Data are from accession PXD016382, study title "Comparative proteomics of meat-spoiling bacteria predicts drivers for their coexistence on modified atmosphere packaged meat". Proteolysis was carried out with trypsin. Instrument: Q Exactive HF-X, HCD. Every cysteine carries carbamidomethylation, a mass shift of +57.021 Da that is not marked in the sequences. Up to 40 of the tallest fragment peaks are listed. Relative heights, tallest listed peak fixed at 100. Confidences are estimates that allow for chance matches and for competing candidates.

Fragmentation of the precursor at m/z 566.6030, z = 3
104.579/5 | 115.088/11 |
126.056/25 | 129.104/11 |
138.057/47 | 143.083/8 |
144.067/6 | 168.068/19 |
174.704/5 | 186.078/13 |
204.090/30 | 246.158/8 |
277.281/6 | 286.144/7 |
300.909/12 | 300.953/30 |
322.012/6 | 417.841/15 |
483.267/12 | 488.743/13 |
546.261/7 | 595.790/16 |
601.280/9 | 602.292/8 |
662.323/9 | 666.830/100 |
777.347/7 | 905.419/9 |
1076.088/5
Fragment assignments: 666.830 Y0 2+; 138.057 oxonium HexNAc fragment; 204.090 oxonium HexNAc; 168.068 oxonium HexNAc-2H2O; 595.790 y11 2+; 186.078 oxonium HexNAc-H2O; 488.743 y9 2+; 115.088 a2; 662.323 y6; 246.158 y2; 143.083 b2; 286.144 int(AVD); 777.347 y7; 546.261 y10 2+; 144.067 oxonium HexNAc fragment
Best hit: AAVDAKDS[Glycan:O-HexNAc1Hex1]EAEAR, probability 90%
Chemical formula: C67H112N18O33
Calculated mass: 1696.7639 Da
Precursor mass error: +13.7 ppm
Matched intensity: 65%
Precursor neutral mass: 1696.787 Da
Order not fixed by the main ion series: A5-K6, S8-E11, A12-R13